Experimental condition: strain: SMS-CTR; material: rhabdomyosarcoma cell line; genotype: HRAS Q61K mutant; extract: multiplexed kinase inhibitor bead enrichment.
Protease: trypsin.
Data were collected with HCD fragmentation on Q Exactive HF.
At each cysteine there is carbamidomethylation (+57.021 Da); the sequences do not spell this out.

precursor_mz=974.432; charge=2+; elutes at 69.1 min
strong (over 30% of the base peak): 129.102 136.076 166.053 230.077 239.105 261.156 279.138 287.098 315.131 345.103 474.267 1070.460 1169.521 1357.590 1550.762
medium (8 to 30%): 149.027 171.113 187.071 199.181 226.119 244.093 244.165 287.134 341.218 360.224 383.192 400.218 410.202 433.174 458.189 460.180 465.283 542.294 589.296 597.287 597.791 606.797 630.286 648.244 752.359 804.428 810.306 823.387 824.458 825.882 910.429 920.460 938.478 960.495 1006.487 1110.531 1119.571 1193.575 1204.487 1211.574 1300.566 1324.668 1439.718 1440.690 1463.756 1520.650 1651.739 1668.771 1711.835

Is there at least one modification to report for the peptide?
Nope.

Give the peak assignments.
[(129.102, "y1-H2O+"), (136.076, "imm(Y)"), (171.113, "b2+"), (244.093, "int GEG"), (261.156, "y2+"), (315.131, "int GEGA"), (360.224, "y3+"), (410.202, "b5-H2O+"), (474.267, "y4+"), (589.296, "y5+"), (630.286, "b7-H2O+"), (752.359, "y6+"), (823.387, "y7+"), (910.429, "y8+"), (1070.460, "y9+"), (1169.521, "y10+"), (1300.566, "y11+"), (1357.590, "y12+"), (1520.650, "y13+")]

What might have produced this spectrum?
IGEGAYGMVCSAYDNVNK [almost certain]

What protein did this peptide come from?
Mitogen-activated protein kinase 1 (MAPK1, P28482), residues 31 to 48.

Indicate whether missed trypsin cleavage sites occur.
None were missed.

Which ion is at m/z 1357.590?
For m/z 1357.590, the assignment is y12+: the last 12 residues (GMVCSAYDNVNK), charge 1+.